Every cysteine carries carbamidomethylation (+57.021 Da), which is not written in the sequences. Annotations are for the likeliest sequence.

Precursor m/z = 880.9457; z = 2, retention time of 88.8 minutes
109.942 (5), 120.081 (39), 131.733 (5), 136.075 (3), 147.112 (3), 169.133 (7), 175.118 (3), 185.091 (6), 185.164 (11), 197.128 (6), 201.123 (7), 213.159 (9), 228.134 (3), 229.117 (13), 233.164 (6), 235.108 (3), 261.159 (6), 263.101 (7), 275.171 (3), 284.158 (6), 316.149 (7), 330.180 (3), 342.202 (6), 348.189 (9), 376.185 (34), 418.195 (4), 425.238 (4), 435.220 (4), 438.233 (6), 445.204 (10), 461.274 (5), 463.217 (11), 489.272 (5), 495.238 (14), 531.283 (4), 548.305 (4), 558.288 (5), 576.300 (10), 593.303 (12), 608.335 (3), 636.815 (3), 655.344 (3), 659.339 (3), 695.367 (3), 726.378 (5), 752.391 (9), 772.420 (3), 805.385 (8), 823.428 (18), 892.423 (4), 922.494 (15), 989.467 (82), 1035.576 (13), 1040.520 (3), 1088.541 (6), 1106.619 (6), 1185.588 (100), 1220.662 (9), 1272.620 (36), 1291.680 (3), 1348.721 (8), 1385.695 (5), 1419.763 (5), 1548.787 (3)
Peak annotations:
- y1, 175.118
- y5, 593.303
- y7, 805.385
- y8, 892.423
- y9, 989.467
- y9^2, 495.238
- y10, 1088.541
- y11, 1185.588
- y12, 1272.620
- y12^2, 636.815
- y13, 1385.695
- b2, 229.117
- b3, 376.185
- b4, 489.272
- b5, 576.300
- b7, 772.420
- b5-18, 558.288
- b6-18, 655.344
- a2, 201.123
- a3, 348.189
- a4, 461.274
- a5, 548.305
- int. PV-28, 169.133
- int. SP, 185.091
- int. PV, 197.128
- int. FL-28, 233.164
- int. DF-28, 235.108
- int. FL, 261.159
- int. DF, 263.101
- int. SPV, 284.158
- int. DLS, 316.149
- int. DFLS, 463.217
- F immonium, 120.081
Suggested sequence: LDFLSPVPSPDLSMSR
Confidence: 99%
Close rivals: none
Modified residues: none; Elemental formula: C78H125N19O25S; Error: -2.6 ppm; Matched intensity: 72%; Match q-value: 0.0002; Observed mass: 1759.877 Da; Order not fixed by the main ion series: L1-D2, P10-D11, L12-S15
Probable second peptide in the scan: VIEAGANALVAGSAVYGAK, 2+, precursor 880.98. Ions: y1 147.112, b2 213.159, y3 275.171, b3 342.202, y4 438.233, y6 608.335, y7 695.367, b8 726.378, y8 752.391, y9 823.428, y10 922.494, y11 1035.576, y12 1106.619, y13 1220.662, y15 1348.721, y17 1548.787

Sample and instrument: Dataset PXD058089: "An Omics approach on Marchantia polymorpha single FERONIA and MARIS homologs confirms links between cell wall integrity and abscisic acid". Organism of origin: Marchantia polymorpha. The study compares Marchantia polymorpha knock-down mutants of the FERONIA homolog (Mpfer-1) and the MARIS homolog (Mpmri-1) with wild-type Tak-1 and Tak-2 by transcriptomics and proteomics. It asks how these cell wall integrity components regulate defense and abscisic acid responses. Sample conditions: run type: fraction series; material: thallus with rhizoids; pooled conditions: Tak-1, Tak-2, Mpfer-1, Mpmri-1; extract: strong cation exchange fractionation; fraction: SCX fraction 5. enzyme=trypsin. Spectra were acquired by HCD fragmentation; the instrument was Q Exactive Plus.